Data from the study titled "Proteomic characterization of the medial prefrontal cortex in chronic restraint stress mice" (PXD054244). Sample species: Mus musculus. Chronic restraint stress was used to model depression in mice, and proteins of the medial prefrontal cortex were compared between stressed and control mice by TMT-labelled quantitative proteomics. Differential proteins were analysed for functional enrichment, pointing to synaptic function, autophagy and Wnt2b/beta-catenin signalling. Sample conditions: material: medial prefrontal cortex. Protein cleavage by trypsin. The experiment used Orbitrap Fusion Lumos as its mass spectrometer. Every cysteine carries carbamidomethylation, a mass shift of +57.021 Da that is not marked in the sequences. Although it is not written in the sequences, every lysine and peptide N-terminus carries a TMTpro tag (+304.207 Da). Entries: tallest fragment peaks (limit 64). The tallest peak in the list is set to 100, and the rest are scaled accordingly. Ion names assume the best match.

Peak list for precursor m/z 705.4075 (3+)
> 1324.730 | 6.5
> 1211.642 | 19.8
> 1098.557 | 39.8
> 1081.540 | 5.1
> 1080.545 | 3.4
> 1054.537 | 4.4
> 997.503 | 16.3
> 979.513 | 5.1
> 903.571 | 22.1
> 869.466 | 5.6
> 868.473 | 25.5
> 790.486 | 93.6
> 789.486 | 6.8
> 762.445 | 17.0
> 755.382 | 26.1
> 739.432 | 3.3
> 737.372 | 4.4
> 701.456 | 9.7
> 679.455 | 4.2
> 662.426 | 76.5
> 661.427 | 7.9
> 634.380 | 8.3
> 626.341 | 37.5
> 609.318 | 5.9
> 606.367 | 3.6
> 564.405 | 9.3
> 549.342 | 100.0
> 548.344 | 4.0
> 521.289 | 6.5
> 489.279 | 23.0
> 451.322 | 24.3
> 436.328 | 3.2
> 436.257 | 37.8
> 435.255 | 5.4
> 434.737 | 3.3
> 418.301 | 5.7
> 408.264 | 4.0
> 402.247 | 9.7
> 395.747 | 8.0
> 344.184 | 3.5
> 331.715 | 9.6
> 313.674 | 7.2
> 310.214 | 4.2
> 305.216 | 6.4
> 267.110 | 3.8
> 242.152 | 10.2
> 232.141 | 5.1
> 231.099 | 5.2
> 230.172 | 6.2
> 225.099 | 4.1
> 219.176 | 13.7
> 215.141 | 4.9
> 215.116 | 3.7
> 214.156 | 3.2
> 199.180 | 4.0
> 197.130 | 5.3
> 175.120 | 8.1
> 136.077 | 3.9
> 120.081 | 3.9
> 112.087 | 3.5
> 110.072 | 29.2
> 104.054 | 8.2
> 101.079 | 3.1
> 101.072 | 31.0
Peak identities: y1 = 175.120; y2 = 232.141; y4 = 402.247; y5 = 489.279; y6 = 626.341; y6++ = 313.674; y7 = 755.382; y8 = 868.473; y8++ = 434.737; y9 = 997.503; y10 = 1098.557; y11 = 1211.642; y12 = 1324.730; b1 = 436.257; b2 = 549.342; b3 = 662.426; b4 = 790.486; b5 = 903.571; y2-NH3 = 215.116; y6-NH3 = 609.318; y7-H2O = 737.372; y10-H2O = 1080.545; y10-NH3 = 1081.540; a1 = 408.264; LT-H2O internal = 197.130; IQ-CO internal = 214.156; LT internal = 215.141; HS internal = 225.099; TE internal = 231.099; IQ internal = 242.152; EH internal = 267.110; LTE internal = 344.184; Q immonium = 101.072; M immonium = 104.054; H immonium = 110.072; R-NH3 immonium = 112.087; cleaved tag = 305.216
Match: MLIQILTELEHSGIGR
Reliability: 99%
Mods: only the fixed ones
Precursor error: +5.5 ppm
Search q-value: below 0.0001
Source protein: Serine/threonine-protein kinase mTOR (Mtor, Q9JLN9)
Precursor neutral mass: 2113.201 Da
Residues whose order the peaks leave open: G13-I14